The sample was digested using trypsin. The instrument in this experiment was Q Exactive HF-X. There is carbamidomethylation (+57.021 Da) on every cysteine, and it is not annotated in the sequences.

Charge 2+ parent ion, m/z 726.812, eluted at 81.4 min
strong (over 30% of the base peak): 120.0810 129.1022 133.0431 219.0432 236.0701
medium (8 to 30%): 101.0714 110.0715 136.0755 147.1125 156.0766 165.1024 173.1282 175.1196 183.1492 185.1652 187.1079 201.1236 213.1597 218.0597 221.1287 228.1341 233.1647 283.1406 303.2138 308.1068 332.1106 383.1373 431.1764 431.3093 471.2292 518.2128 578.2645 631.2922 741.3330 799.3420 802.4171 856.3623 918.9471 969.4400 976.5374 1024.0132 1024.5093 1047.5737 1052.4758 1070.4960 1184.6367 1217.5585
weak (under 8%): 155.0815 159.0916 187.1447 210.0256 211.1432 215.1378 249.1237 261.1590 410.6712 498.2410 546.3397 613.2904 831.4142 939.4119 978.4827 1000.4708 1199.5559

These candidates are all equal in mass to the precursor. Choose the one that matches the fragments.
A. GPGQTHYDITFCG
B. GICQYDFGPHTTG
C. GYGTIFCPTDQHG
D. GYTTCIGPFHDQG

Select A (GPGQTHYDITFCG). Totals of matched b and y ions: 9 for A, 0 for B, 1 for C and 0 for D.

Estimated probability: 99%
Peak assignments: y2 (236.07); imm F (120.08); imm C(cam) (133.04); b10-H2O (1052.48); b8 (856.36); b10 (1070.50); y2-H2O (218.06); b9 (969.44); imm Y (136.08); b6 (578.26); b11 (1217.56); imm Q (101.07); imm H (110.07); b7 (741.33); y3 (383.14); int(PGQ) (283.14); b11-H2O (1199.56); b2 (155.08)